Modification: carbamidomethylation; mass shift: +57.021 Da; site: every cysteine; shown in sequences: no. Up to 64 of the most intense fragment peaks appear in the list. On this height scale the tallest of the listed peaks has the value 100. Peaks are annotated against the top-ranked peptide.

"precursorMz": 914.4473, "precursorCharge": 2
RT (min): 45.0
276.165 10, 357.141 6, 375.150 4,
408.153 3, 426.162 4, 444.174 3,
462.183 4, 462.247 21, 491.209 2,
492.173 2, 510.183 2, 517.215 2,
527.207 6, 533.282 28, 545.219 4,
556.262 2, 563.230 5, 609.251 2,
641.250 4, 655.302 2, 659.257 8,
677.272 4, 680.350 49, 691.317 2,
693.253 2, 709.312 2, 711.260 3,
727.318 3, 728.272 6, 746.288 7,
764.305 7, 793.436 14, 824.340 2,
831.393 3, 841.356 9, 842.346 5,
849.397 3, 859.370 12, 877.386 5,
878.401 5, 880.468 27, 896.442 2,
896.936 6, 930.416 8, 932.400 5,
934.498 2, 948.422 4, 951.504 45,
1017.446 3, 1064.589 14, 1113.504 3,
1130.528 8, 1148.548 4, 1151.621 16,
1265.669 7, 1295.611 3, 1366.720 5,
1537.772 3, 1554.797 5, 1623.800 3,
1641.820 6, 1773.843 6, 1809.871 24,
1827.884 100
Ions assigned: y2+ 276.17, b4-H2O+ 357.14, b4+ 375.15, b5-H2O+ 444.17, b5+ 462.18, y3+ 462.25, y4+ 533.28, b6-H2O+ 545.22, b6+ 563.23, b7-H2O+ 659.26, b7+ 677.27, y5+ 680.35, b8-H2O+ 746.29, b8+ 764.31, y6+ 793.44, a9+ 849.40, b9-H2O+ 859.37, b9+ 877.39, y7+ 880.47, b10-H2O+ 930.42, b10+ 948.42, y8+ 951.50, b11-H2O+ 1017.45, y9+ 1064.59, b12-H2O+ 1130.53, b12+ 1148.55, y10+ 1151.62, y11+ 1265.67, b13+ 1295.61, y12+ 1366.72, y14-NH3+ 1537.77, y14+ 1554.80, y15-H2O+ 1623.80, y15+ 1641.82, prec+ 1827.88
Call: GESTSTNSIASIFAWTR - 0.99
Mods: none
Elemental formula: C79H122N22O28
Calculated monoisotopic mass: 1826.8799 Da
Matched intensity: 79%

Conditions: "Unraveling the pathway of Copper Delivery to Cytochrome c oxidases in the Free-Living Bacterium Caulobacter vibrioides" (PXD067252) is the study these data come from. Source organism: Caulobacter vibrioides NA1000. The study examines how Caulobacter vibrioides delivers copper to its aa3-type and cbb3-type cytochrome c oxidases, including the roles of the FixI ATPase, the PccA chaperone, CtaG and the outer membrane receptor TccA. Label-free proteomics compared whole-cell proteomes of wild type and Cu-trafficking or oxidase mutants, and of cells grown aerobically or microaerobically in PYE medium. Conditions of this sample: strain: NA1000; material: whole cells. Proteolytic enzyme: trypsin. The peptides were measured on timsTOF Pro.